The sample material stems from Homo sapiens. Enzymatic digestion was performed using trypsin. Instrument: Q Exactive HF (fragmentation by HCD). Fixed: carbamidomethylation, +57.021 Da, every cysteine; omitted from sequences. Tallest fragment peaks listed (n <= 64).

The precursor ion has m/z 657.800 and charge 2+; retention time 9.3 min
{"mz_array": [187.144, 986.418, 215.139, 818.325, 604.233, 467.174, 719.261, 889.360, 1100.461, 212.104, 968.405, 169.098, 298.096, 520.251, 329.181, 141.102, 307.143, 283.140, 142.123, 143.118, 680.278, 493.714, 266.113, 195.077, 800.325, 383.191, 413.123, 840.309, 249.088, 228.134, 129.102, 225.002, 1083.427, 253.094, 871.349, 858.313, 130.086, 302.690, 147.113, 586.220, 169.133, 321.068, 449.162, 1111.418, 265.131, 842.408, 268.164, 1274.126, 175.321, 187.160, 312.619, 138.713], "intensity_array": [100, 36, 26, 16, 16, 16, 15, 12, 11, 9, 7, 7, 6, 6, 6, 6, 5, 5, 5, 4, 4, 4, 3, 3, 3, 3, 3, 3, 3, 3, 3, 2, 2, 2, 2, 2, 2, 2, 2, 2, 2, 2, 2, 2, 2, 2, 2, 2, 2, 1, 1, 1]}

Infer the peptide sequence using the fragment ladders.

Converting the precursor at m/z 657.800 (2+) to neutral mass gives 1313.585 Da.

Reading from the C-terminal end, the y series starts at water plus a proton (19.018):
y1 147.113: +128.095 = K
y2 307.143: +160.030 = C(+57.02)
y3 467.174: +160.031 = C(+57.02)
y4 604.233: +137.059 = H
y5 719.261: +115.028 = D
y6 818.325: +99.064 = V
y7 889.360: +71.035 = A
y8 986.418: +97.058 = P
y9 1100.461: +114.043 = N
MH+ - last y ion: 214.13 = a mass that would fit L/I + T

b fragments, read from the N-terminus, starting with one proton (1.007):
b2 215.139: +214.132 = a mass that would fit L/I + T
b3 329.181: +114.042 = N

Putting the steps together: [214.132 Da]NPAVDHCCK. This is not a full sequence.

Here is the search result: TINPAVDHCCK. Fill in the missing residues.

TI accounts for the 214.132 gap (calc. 214.132).
Peptide mass: 1313.586 Da (calculated).

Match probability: 0.99
Fragment annotation: 129.102 is y1-H2O | 130.086 is y1-NH3 | 141.102 is PA-CO internal | 147.113 is y1 | 169.098 is PA internal | 187.144 is a2 | 212.104 is NP internal | 215.139 is b2 | 228.134 is IN internal | 253.094 is DH internal | 268.164 is PAV internal | 283.140 is NPA internal | 298.096 is HC internal | 307.143 is y2 | 321.068 is CC internal | 329.181 is b3 | 383.191 is PAVD internal | 413.123 is DHC internal | 449.162 is y3-H2O | 467.174 is y3 | 493.714 is y8++ | 520.251 is PAVDH internal | 586.220 is y4-H2O | 604.233 is y4 | 680.278 is PAVDHC internal | 719.261 is y5 | 800.325 is y6-H2O | 818.325 is y6 | 871.349 is y7-H2O | 889.360 is y7 | 968.405 is y8-H2O | 986.418 is y8 | 1083.427 is y9-NH3 | 1100.461 is y9